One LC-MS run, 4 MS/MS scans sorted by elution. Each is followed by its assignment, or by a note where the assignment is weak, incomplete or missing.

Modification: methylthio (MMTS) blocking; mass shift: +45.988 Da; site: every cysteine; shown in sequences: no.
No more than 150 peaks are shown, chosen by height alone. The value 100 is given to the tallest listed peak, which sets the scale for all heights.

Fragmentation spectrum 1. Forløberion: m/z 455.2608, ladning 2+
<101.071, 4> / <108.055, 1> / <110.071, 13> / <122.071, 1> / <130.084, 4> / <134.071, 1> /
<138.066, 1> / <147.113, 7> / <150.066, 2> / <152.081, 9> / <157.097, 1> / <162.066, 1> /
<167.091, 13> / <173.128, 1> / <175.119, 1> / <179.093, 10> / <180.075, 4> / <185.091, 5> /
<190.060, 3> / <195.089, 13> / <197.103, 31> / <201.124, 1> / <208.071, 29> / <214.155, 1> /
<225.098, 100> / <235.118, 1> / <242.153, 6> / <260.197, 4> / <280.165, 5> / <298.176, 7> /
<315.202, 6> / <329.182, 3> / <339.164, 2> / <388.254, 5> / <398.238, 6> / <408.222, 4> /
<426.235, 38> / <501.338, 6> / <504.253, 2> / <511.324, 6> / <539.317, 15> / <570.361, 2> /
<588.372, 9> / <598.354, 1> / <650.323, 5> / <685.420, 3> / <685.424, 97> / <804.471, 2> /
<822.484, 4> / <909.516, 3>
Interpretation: AGLSPSHLK
Estimated confidence: 0.45
Competing matches: nothing close
Fragment ions:
- 101.07: a2
- 110.07: imm(H)
- 147.11: y1
- 214.16: a3
- 242.15: b3
- 260.20: y2
- 329.18: b4
- 398.24: a5
- 408.22: b5-18
- 426.24: b5
- 650.32: b7
- 909.52: precursor

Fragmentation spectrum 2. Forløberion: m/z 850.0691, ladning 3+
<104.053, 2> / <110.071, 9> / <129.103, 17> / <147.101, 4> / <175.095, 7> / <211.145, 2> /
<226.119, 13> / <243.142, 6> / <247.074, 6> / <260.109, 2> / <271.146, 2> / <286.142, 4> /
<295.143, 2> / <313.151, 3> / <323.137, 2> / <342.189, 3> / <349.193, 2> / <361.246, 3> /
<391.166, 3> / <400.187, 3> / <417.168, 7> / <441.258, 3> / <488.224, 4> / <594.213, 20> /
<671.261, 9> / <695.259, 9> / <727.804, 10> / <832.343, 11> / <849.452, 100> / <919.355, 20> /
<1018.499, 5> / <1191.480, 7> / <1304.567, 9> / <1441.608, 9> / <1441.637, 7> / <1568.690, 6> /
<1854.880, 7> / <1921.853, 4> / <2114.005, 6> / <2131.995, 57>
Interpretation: SSNKPLMVIHHLEDCPHSQAMK
Estimated confidence: 0.90
Competing matches: nothing close
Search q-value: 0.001
Fragment ions:
- 104.05: imm(M)
- 110.07: imm(H)
- 129.10: y1-18
- 342.19: int. PLM
- 349.19: y3
- 400.19: b4-17
- 441.26: int. PLMV
- 1191.48: y10
- 1304.57: y11
- 1441.61: y12
- 1921.85: y16
- 2114.01: y18-18
- 2132.00: y18

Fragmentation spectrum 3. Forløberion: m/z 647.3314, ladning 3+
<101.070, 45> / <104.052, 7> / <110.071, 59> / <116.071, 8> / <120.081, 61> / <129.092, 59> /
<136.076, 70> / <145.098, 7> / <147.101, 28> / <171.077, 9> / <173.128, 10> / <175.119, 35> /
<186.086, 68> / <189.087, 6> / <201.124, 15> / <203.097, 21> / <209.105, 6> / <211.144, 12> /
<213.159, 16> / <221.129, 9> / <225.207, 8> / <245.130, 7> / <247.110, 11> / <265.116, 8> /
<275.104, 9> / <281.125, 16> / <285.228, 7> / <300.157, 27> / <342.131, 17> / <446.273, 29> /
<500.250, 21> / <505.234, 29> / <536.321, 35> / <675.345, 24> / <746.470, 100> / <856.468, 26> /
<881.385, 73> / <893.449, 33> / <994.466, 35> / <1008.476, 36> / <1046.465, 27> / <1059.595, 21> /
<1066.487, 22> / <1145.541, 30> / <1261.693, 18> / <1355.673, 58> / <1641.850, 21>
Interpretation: ANIGDAHAMGQQPITFLR
Estimated confidence: 0.90
Competing matches: nothing close
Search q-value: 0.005
Fragment ions:
- 101.07: imm(Q)
- 104.05: imm(M)
- 110.07: imm(H)
- 120.08: imm(F)
- 175.12: y1
- 186.09: b2
- 536.32: y4
- 746.47: y6
- 881.39: b9
- 1059.60: y9
- 1066.49: b11
- 1261.69: y11
- 1641.85: y15

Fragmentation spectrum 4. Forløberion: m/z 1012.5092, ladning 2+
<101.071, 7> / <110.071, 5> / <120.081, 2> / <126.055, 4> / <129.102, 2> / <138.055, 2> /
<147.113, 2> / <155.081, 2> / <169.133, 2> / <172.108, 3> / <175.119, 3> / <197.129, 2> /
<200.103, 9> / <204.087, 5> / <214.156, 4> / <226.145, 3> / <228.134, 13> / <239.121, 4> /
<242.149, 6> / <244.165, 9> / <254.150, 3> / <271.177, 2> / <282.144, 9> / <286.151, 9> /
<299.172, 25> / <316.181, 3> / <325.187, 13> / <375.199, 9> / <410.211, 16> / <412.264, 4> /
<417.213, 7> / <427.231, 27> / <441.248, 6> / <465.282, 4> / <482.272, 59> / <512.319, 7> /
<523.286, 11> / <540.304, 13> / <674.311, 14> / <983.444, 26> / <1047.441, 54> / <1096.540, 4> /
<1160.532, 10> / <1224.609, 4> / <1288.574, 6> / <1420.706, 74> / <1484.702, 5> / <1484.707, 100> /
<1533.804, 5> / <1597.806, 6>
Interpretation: QAVQIPVQIPM[Oxidation]EPSDAER
Estimated confidence: 0.99
Competing matches: nothing close
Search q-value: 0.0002
Fragment ions:
- 101.07: a1
- 169.13: int. PV-28
- 172.11: a2
- 175.12: y1
- 197.13: int. PV
- 200.10: b2
- 214.16: int. QI-28
- 228.13: int. VQ
- 242.15: int. QI
- 271.18: a3
- 282.14: b3-17
- 286.15: y2-18
- 299.17: b3
- 325.19: int. PVQ
- 375.20: y3
- 427.23: b4
- 523.29: b5-17
- 674.31: y6
- 983.44: y9-64
- 1047.44: y9
- 1160.53: y10
- 1288.57: y11
- 1420.71: y13-64
- 1484.71: y13

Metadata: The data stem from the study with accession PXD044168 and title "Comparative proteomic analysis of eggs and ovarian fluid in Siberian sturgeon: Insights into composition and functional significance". The material is from Acipenser baerii. Comparative proteomic study of eggs and ovarian fluid collected from the same five hormonally stimulated Siberian sturgeon females in the spawning season. The aim was to characterise the protein composition of both materials and identify differentially abundant proteins and their functions. Egg proteins extracted in urea/CHAPS lysis buffer; FASP digestion with TCEP/MMTS and trypsin; Evosep One 88 min gradient on C18 AQ column; Orbitrap Exploris 480 data-dependent acquisition, top 40, HCD NCE 30%. Proteolysis was carried out with trypsin. The instrument used was Orbitrap Exploris 480.